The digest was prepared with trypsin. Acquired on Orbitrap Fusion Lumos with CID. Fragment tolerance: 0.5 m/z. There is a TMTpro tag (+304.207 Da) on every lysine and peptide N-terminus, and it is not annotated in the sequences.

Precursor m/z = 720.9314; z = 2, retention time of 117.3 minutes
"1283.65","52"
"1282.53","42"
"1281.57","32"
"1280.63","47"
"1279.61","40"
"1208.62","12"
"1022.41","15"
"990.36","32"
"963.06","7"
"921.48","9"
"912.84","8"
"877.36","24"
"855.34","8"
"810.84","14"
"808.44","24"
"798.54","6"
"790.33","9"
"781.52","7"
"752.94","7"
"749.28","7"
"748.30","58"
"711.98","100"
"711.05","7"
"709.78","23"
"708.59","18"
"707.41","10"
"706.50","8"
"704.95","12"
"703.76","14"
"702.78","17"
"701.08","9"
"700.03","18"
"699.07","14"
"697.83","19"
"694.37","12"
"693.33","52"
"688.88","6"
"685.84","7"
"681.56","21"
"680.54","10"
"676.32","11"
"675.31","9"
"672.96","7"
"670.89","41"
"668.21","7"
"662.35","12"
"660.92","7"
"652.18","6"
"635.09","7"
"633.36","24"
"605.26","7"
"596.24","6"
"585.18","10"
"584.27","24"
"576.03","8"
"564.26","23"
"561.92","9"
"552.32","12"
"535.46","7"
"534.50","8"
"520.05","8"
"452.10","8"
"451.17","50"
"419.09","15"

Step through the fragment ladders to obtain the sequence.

The precursor at m/z 720.9314, charge 2+, has a neutral mass of 1439.848 Da.

y ladder (C-terminus first), start = water + proton (19.018):
y1 451.17: +432.15 = K(+304.21)
y2 564.26: +113.09 = L/I
y3 693.33: +129.07 = E
y4 808.44: +115.11 = D
y5 921.48: +113.04 = L/I
y6 1022.41: +100.93 = T
Mass difference, last y ion to MH+: 418.45 = N with the terminal +304.21

b ladder, starting at 1.007 for a proton, read from the N-terminus:
b1 419.09: +418.08 = N with the terminal +304.21
b2 520.05: +100.96 = T
b3 633.36: +113.31 = L/I
b4 748.30: +114.94 = D
b5 877.36: +129.06 = E
b6 990.36: +113.00 = L/I
Going from the last b ion to the whole peptide (MH+ minus water): 432.48 = K(+304.21)

The sequence assigned to this spectrum is NTLDELK, and its computed mass is 1439.848 Da. These steps cannot tell L from I.

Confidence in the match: secure
Fragment matches: [(711.98, "precursor-H2O++"), (748.30, "b4+"), (693.33, "y3+"), (451.17, "y1+"), (990.36, "b6+"), (877.36, "b5+"), (633.36, "b3+"), (808.44, "y4+"), (564.26, "y2+"), (1022.41, "y6+"), (419.09, "b1+"), (694.37, "y3+ isotope"), (676.32, "y3-NH3+"), (675.31, "y3-H2O+"), (921.48, "y5+"), (790.33, "y4-H2O+"), (520.05, "b2+"), (452.10, "y1+ isotope"), (605.26, "a3+"), (749.28, "b4+ isotope")]